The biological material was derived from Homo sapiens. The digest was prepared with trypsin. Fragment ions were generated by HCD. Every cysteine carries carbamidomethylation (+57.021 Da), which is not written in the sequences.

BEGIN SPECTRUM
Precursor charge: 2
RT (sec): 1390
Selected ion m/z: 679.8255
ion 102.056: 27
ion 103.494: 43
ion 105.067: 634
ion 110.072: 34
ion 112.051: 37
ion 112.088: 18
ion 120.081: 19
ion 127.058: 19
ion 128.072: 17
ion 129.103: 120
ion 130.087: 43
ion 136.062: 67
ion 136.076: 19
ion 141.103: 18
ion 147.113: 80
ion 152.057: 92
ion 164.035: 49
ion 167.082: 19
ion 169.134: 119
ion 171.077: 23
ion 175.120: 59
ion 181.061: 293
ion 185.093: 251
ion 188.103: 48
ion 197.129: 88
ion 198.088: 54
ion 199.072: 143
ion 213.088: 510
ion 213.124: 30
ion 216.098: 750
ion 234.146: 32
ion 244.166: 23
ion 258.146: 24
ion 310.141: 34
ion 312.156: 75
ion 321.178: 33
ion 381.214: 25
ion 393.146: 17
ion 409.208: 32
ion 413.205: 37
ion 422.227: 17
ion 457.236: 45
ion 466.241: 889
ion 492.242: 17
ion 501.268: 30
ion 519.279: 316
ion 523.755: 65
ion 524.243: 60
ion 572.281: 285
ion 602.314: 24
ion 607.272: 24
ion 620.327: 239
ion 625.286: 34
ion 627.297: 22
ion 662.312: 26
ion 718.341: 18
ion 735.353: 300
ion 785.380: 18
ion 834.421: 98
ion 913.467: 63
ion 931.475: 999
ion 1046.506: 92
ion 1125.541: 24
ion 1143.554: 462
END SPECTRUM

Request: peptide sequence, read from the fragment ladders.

For the precursor at m/z 679.8255 in charge state 2+, the neutral mass is 1357.636 Da.

The y ions, taken from the C-terminus, build up from water plus a proton (19.018):
y1 147.113: +128.095 = K
y2 234.146: +87.033 = S
y3 321.178: +87.032 = S
y4 422.227: +101.049 = T
y5 519.279: +97.052 = P
y6 620.327: +101.048 = T
y7 735.353: +115.026 = D
y8 834.421: +99.068 = V
y9 931.475: +97.054 = P
y10 1046.506: +115.031 = D
y11 1143.554: +97.048 = P
End of the y ladder to MH+: 215.09 = a mass that would fit N + T, or Q + S

Putting the steps together: [215.09]PDPVDTPTSSK. This is not a full sequence.

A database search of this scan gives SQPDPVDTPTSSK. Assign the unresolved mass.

215.09 = SQ (calculated 215.091)
The whole peptide comes to 1357.636 Da, against 1357.636 measured.

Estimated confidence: near certain, 99%
Matched peaks: y1-H2O (129.103) | y1-NH3 (130.087) | y1 (147.113) | int. PV-CO (169.134) | int. PD-CO (185.093) | a2 (188.103) | int. PV (197.129) | b2-H2O (198.088) | b2-NH3 (199.072) | int. PD (213.088) | b2 (216.098) | y2 (234.146) | int. PDP (310.141) | int. DPV (312.156) | y3 (321.178) | int. PDPV (409.208) | int. PVDT (413.205) | y4 (422.227) | y9-H2O++ (457.236) | y9++ (466.241) | y5-H2O (501.268) | y5 (519.279) | y10++ (523.755) | y11++ (572.281) | y6-H2O (602.314) | b6-NH3 (607.272) | y6 (620.327) | int. PDPVDT (625.286) | y7 (735.353) | y8 (834.421) | y9-H2O (913.467) | y9 (931.475) | y10 (1046.506) | y11-H2O (1125.541) | y11 (1143.554)